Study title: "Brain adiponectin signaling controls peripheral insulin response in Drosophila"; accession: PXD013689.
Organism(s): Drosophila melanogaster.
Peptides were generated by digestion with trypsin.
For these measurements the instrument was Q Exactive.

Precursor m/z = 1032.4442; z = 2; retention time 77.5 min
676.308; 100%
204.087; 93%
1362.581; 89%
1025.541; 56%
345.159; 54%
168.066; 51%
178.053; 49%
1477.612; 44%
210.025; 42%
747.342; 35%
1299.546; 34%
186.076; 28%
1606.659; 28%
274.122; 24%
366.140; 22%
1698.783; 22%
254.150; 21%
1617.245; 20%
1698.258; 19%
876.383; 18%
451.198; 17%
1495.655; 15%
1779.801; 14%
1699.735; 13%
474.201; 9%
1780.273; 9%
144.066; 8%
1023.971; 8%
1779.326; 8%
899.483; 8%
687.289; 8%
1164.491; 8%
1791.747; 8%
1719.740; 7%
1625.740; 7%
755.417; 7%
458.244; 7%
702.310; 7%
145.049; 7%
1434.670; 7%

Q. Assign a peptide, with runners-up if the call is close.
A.
1. LC(cam)ALEDPTC(cam)QEAPQC(cam)SGK 99%

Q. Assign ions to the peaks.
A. b2 274.122, b3 345.159, y4 451.198, b4 458.244, internal-C(cam)ALE 474.201, y6 676.308, b6 702.310, y7 747.342, y8 876.383, y10 1164.491, b11-H2O 1299.546, y12 1362.581, y13 1477.612, y14 1606.659, y15 1719.740